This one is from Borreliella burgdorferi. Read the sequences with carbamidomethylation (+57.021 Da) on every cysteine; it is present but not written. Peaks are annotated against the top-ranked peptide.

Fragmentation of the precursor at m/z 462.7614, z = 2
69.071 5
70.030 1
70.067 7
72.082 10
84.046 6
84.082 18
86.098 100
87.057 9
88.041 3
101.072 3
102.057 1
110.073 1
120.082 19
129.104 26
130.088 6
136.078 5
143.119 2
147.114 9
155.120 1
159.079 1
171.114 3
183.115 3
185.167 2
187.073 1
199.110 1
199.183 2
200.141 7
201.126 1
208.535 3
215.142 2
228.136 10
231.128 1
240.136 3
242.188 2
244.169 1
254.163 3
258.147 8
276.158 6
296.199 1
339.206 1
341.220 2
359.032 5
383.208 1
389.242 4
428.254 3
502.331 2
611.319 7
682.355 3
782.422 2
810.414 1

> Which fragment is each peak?
y1 +K (147.114), y2 +E (276.158), y3 +I (389.242), y4 +I (502.331), b2 +IK (242.188), y1-H2O (129.104), y1-NH3 (130.088), y2-H2O (258.147), Imm-E-H2O (84.046), Imm-K-NH3 (84.082), Imm-L/I (86.098), Imm-E (102.057)

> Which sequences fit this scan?
IKT(+79.97)IIEK
Certainty: firm, 99%
Alternatives: none found

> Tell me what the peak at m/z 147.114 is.
The peak at m/z 147.114 belongs to y1, i.e. the last residue (K), charge 1+.

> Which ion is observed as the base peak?
The peak at m/z 86.098 is assigned to Imm-L/I, which represents the immonium ion of leucine or isoleucine.

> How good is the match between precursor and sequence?
Calculation gives m/z 462.7619, hence an error of -1.1 ppm.